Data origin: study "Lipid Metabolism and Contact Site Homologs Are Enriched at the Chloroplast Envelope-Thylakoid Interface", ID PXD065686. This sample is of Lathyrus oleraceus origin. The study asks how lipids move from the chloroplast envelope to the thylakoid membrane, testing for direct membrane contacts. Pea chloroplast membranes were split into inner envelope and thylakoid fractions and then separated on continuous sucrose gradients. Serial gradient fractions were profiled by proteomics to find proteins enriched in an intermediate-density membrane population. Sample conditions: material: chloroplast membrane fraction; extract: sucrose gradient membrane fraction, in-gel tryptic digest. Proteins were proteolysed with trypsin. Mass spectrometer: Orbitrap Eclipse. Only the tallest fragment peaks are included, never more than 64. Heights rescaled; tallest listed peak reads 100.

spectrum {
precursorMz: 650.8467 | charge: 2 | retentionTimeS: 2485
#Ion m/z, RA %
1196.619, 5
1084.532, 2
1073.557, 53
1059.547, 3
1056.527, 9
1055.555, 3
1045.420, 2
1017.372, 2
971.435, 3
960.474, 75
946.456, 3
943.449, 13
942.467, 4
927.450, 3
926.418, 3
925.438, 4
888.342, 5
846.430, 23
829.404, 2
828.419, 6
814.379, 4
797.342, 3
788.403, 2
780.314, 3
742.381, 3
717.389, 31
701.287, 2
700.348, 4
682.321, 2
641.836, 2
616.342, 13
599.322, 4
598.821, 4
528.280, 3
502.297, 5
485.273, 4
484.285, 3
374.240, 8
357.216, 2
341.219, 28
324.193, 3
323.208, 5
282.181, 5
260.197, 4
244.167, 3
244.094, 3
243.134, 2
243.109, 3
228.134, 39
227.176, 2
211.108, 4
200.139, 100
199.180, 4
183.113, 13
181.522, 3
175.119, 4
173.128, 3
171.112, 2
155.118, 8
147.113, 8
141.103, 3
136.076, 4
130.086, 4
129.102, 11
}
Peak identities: 129.102 [y1-H2O]; 130.086 [y1-NH3]; 147.113 [y1]; 199.180 [int LL-CO]; 200.139 [a2]; 211.108 [b2-NH3]; 227.176 [int LL]; 228.134 [b2]; 243.109 [int NQ]; 244.094 [int NE]; 260.197 [y2]; 323.208 [b3-H2O]; 324.193 [b3-NH3]; 341.219 [b3]; 357.216 [y3-NH3]; 374.240 [y3]; 484.285 [y4-H2O]; 485.273 [y4-NH3]; 502.297 [y4]; 528.280 [y9-H2O^2+]; 616.342 [y5]; 641.836 [precursor-H2O^2+]; 717.389 [y6]; 828.419 [y7-H2O]; 829.404 [y7-NH3]; 846.430 [y7]; 927.450 [b8]; 942.467 [y8-H2O]; 943.449 [y8-NH3]; 960.474 [y8]; 1055.555 [y9-H2O]; 1056.527 [y9-NH3]; 1073.557 [y9]
First choice: NLLNETNQNLK
Match probability: 99%
Also possible: none close
Mods: none; Chemical formula: C54H93N17O20; Theoretical neutral mass: 1299.6783 Da; Mass error: +0.4 ppm; Intensity explained: 81%; Bonds covered: 9 of 10; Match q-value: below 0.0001; Source protein: Uncharacterized protein (KIW84_074098, A0A9D4VSV0); Position in protein: 1103-1113; Protein's organism: Pisum sativum; Stretches of unproven order: N1-L2